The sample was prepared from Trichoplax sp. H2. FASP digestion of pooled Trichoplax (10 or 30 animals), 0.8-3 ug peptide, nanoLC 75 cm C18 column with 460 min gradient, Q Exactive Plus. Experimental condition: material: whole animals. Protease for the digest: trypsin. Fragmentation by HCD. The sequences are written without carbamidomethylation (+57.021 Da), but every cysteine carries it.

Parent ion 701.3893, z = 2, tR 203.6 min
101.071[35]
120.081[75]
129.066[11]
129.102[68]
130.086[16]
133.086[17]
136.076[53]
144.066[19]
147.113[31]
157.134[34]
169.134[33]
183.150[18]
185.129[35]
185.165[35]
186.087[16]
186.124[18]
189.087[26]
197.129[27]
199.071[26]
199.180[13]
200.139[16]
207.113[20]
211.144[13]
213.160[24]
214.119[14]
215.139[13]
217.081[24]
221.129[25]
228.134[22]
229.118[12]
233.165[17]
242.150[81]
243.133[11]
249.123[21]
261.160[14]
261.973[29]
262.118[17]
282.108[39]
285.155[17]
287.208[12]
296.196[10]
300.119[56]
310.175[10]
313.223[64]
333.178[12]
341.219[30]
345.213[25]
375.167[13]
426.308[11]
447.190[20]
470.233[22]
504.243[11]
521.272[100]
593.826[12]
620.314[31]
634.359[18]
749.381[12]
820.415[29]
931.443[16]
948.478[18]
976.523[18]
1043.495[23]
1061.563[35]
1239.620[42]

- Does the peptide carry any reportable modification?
  Modifications to report: none.

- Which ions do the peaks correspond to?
  - imm Q, 101.071
- y1-H2O, 129.102
- y1-NH3, 130.086
- imm Y, 136.076
- y1, 147.113
- a2, 157.134
- b2, 185.129
- int(AGV), 228.134
- b3, 242.150
- y2, 310.175
- a4, 313.223
- b4, 341.219
- int(PNY), 375.167
- y4-NH3, 504.243
- y4, 521.272
- y5, 634.359
- y6, 749.381
- y7, 820.415
- y8, 948.478
- y9, 1061.563

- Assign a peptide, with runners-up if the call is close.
  - LAGVLQADIPNYK (0.99)
Further peaks fit a co-eluting peptide: DTTFIVGQPVEETTLHGEK, 3+, precursor 701.02. Ions: b2 217.081, y3 333.178, y4 470.233, y9 1043.495, y11 1239.620